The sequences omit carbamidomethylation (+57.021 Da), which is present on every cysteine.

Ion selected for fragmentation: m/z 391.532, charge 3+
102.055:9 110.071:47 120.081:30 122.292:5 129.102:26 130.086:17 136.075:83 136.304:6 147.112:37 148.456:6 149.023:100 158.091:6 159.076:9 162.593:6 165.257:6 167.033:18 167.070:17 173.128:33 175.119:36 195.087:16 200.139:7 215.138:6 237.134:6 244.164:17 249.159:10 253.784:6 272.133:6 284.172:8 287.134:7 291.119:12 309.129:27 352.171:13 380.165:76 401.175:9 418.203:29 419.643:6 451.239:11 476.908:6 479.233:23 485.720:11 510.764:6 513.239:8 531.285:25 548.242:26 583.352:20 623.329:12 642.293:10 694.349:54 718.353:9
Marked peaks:
  175.119 y1
  418.203 y3
  531.285 y4
  694.349 y5
  195.087 b2
  309.129 b3
  380.165 b4
  479.233 b5
  642.293 b6
  158.091 y1-NH3
  287.134 y2-NH3
  401.175 y3-NH3
  291.119 b3-H2O
  352.171 a4
  451.239 a5
  102.055 immonium E
  110.071 immonium H
  136.075 immonium Y
Candidates:
#1 HGNAVYLNER, probability 0.99
Formula: C50H77N17O16
Monoisotopic mass: 1171.5734 Da
From protein: Propionyl-CoA carboxylase alpha chain, mitochondrial (LOC116286391, A0A6P8GWY6)
Residues: 263-272
Neutral mass: 1171.574 Da
Stretches of unproven order: H1-G2, N8-E9

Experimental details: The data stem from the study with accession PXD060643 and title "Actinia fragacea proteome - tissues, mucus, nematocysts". The biological source of the sample is Actinia fragacea. Sample conditions: extract: SDT buffer protein extract, trypsin digest. The sample was digested using trypsin. The mass spectrometer used for acquisition was Q Exactive HF.